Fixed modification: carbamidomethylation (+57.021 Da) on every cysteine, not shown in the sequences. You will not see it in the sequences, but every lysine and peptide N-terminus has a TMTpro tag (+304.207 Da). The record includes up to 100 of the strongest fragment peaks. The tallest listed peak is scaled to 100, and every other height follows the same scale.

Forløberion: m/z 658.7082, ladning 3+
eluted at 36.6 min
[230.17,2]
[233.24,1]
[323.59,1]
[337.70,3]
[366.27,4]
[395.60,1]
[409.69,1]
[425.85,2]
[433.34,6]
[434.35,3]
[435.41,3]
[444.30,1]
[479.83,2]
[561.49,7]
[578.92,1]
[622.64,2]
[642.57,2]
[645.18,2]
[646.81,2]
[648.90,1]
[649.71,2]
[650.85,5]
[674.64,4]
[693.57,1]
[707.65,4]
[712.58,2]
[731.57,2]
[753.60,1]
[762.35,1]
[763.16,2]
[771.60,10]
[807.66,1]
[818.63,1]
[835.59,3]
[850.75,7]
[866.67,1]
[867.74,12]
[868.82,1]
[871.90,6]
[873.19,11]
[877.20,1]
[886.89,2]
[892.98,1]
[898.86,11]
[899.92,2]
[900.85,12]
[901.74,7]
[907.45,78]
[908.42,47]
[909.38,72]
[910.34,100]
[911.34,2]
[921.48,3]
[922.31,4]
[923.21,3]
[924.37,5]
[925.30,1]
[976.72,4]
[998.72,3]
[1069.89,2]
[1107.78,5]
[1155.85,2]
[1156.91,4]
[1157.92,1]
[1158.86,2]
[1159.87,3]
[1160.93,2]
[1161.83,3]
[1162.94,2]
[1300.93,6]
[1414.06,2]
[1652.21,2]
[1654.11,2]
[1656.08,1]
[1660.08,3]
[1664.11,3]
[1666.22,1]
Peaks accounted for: 900.85 is b11++; 867.74 is y4; 771.60 is y11++; 850.75 is y4-NH3; 561.49 is b2; 433.34 is b1; 1300.93 is y9; 1107.78 is b8; 707.65 is y10++; 1156.91 is y7; 976.72 is b7; 674.64 is b3; 998.72 is y5; 731.57 is b4; 1157.92 is y7 isotope; 868.82 is y4 isotope
Possible sequences:
1) QQIGSSAMPYKR [99%]
PTMs: only the fixed ones; Formula: C74[13C]14H146N20[15N]4O24S; Precursor error: +0.7 ppm; Matched intensity: 17%; Order not fixed by the main ion series: S6-A7, P9-K11

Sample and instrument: Sample origin: Homo sapiens. Conditions of this sample: strain: HEK293T; material: cell lysate, soluble fraction after heating; treatment: thermal gradient 42-62 °C (PISA). The protein sample was treated with trypsin for digestion. Mass spectrometer: Orbitrap Eclipse. Fragmentation method: CID. Low-resolution MS/MS; allow 0.5 m/z on fragment masses.